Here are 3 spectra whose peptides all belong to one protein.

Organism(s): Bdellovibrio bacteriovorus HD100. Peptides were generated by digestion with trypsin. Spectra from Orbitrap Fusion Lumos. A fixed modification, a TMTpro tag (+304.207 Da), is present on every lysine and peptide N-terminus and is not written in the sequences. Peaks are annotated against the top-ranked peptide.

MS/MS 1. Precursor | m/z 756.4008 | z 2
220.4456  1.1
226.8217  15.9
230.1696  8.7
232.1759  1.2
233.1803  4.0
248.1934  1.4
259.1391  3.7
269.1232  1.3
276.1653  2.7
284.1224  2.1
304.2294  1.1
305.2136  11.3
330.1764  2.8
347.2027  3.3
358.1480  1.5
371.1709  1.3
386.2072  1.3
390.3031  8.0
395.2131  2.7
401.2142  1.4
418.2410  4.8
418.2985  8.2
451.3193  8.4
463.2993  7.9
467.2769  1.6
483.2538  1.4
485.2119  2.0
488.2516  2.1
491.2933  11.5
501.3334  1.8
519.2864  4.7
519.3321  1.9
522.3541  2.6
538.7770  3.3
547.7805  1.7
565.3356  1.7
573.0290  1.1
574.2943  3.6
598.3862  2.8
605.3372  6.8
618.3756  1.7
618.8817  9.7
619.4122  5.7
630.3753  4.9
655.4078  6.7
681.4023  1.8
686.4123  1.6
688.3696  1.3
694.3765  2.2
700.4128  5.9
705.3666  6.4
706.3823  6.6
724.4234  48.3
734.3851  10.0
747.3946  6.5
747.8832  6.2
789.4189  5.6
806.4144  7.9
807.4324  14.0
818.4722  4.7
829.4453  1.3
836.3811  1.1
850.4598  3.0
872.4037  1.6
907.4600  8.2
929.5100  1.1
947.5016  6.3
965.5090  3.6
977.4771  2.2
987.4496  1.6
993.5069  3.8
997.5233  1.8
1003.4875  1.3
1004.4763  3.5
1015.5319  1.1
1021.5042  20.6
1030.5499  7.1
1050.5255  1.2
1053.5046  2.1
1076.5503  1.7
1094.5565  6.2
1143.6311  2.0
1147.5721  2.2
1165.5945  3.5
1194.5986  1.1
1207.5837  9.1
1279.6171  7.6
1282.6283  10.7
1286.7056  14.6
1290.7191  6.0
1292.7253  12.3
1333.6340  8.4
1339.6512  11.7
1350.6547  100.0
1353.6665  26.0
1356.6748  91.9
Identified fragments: 276.1653 is y2+ +TR | 347.2027 is y3+ +A | 418.2410 is y4+ +A | 519.2864 is y5+ +T | 705.3666 is y6+ +W | 806.4144 is y7+ +T | 907.4600 is y8+ +T | 1021.5042 is y9+ +N | 491.2933 is b1+ +W | 605.3372 is b2+ +N | 706.3823 is b3+ +T | 807.4324 is b4+ +T | 993.5069 is b5+ +W | 1094.5565 is b6+ +T | 1165.5945 is b7+ +A | 259.1391 is y2-NH3+ | 330.1764 is y3-NH3+ | 401.2142 is y4-NH3+ | 1003.4875 is y9-H2O+ | 1004.4763 is y9-NH3+ | 688.3696 is b3-H2O+ | 789.4189 is b4-H2O+ | 1076.5503 is b6-H2O+ | 463.2993 is a1+ | 965.5090 is a5+ | 747.3946 is parent-H2O++ | 747.8832 is parent-NH3++ | 305.2136 is whole tag
Proposed peptide: WNTTWTAATR
Match confidence: 0.99

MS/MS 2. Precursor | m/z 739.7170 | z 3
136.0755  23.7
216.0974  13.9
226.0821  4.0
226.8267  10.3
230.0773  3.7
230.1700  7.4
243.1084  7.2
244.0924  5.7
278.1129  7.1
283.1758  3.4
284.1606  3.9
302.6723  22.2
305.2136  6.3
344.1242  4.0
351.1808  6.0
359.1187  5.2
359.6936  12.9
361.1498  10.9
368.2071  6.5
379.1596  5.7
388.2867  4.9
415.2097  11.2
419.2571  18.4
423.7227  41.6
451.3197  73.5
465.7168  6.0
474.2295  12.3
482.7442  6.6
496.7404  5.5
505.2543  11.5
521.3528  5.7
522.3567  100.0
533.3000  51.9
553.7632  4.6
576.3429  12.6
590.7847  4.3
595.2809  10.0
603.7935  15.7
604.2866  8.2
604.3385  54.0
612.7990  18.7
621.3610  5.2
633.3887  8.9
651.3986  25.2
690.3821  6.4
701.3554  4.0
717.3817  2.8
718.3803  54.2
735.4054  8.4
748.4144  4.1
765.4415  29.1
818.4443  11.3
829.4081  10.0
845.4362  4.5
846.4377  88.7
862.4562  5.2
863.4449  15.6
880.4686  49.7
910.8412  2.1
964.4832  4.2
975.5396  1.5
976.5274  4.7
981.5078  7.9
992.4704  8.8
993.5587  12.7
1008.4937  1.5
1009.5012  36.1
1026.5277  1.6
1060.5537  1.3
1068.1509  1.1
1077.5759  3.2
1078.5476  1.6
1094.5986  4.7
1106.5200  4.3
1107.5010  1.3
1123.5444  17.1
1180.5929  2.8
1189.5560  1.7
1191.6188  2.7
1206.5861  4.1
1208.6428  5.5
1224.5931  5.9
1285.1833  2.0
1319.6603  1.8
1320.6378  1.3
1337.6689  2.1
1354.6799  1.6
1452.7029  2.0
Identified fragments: 451.3197 is y1+ +K | 522.3567 is y2+ +A | 651.3986 is y3+ +E | 765.4415 is y4+ +N | 880.4686 is y5+ +D | 993.5587 is y6+ +L | 1094.5986 is y7+ +T | 1208.6428 is y8+ +N | 419.2571 is b1+ +N | 533.3000 is b2+ +N | 604.3385 is b3+ +A | 718.3803 is b4+ +N | 846.4377 is b5+ +Q | 1009.5012 is b6+ +Y | 1123.5444 is b7+ +N | 1224.5931 is b8+ +T | 1337.6689 is b9+ +L | 1452.7029 is b10+ +D | 633.3887 is y3-H2O+ | 748.4144 is y4-NH3+ | 862.4562 is y5-H2O+ | 863.4449 is y5-NH3+ | 975.5396 is y6-H2O+ | 976.5274 is y6-NH3+ | 1077.5759 is y7-NH3+ | 1191.6188 is y8-NH3+ | 1354.6799 is y9-NH3+ | 701.3554 is b4-NH3+ | 829.4081 is b5-NH3+ | 992.4704 is b6-NH3+ | 1106.5200 is b7-NH3+ | 1206.5861 is b8-H2O+ | 1319.6603 is b9-H2O+ | 1320.6378 is b9-NH3+ | 576.3429 is a3+ | 690.3821 is a4+ | 818.4443 is a5+ | 981.5078 is a6+ | 216.0974 is int. NT | 226.0821 is int. NE-H2O | 230.0773 is int. DN | 243.1084 is int. NQ | 244.0924 is int. NE | 278.1129 is int. YN | 359.1187 is int. DNE | 361.1498 is int. YNT-H2O | 379.1596 is int. YNT | 136.0755 is Y immonium | 305.2136 is whole tag
Proposed peptide: NNANQYNTLDNEAK
Match confidence: 0.99

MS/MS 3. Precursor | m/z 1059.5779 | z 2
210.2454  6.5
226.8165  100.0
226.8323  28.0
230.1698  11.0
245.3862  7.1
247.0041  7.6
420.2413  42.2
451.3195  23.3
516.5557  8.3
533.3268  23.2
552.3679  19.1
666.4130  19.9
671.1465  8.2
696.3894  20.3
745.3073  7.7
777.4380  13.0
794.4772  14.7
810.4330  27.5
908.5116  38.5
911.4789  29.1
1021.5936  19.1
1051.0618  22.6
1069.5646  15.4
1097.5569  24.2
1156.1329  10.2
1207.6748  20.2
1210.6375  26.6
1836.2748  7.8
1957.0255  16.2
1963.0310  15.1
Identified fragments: 451.3195 is y1+ +K | 552.3679 is y2+ +T | 666.4130 is y3+ +N | 908.5116 is y5+ +NQ | 1021.5936 is y6+ +I | 1207.6748 is y7+ +W | 420.2413 is b1+ +D | 533.3268 is b2+ +L | 696.3894 is b3+ +Y | 810.4330 is b4+ +N | 911.4789 is b5+ +T | 1097.5569 is b6+ +W | 1210.6375 is b7+ +I | 777.4380 is y4-NH3+ | 1069.5646 is a6+ | 1051.0618 is parent-NH3++
Proposed peptide: DLYNTWINQNTK
Match confidence: 0.99

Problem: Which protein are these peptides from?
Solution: Putative protease (Bd0751, Q6MPU0).

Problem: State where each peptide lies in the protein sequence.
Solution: WNTTWTAATR (107-116), NNANQYNTLDNEAK (245-258), DLYNTWINQNTK (287-298).

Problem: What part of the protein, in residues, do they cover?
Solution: 11% of the protein: 36 of 342 residues.